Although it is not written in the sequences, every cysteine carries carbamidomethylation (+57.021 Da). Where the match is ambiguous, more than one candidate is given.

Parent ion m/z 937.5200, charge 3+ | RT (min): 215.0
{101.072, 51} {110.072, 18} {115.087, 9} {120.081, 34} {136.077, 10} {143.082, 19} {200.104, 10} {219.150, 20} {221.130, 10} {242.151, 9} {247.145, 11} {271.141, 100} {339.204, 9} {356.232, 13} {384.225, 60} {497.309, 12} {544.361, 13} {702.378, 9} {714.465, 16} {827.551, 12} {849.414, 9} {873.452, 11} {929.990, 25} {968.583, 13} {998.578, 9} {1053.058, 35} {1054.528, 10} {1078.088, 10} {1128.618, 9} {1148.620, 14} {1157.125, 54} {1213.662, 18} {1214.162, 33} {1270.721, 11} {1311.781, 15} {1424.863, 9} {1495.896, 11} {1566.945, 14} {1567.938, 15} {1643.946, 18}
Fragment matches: 544.361 [y5], 714.465 [y7], 827.551 [y8], 1311.781 [y12], 1424.863 [y13], 1495.896 [y14], 1566.945 [y15], 1078.088 [y20 2+], 1128.618 [y21 2+], 1157.125 [y22 2+], 1213.662 [y23 2+], 143.082 [b2], 271.141 [b3], 384.225 [b4], 497.309 [b5], 1148.620 [y22-NH3 2+], 115.087 [a2], 356.232 [a4], 200.104 [internal AQ], 242.151 [internal QL], 101.072 [imm(Q)], 1214.162 [y23 2+ iso1], 1567.938 [y15 iso1]
Leading candidate: AAQLIGTCSQNVAAIQEQVLGLGALRK selected as M+1
Posterior probability: 0.90
Alternatives: none close
Modified residues: only the fixed ones
Formula: C120H209N37O38S
Backbone bonds with an ion: 13 of 26
From protein: Hsp70-binding protein 1 (HSPBP1, Q9NZL4)
Position in protein: 165-191
Species: Homo sapiens

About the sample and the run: The sample derives from Homo sapiens. Sample details: material: cells; extract: HLA class I bound peptides (immunoprecipitation); fraction: SCX fraction 3. How were the ions fragmented? By HCD.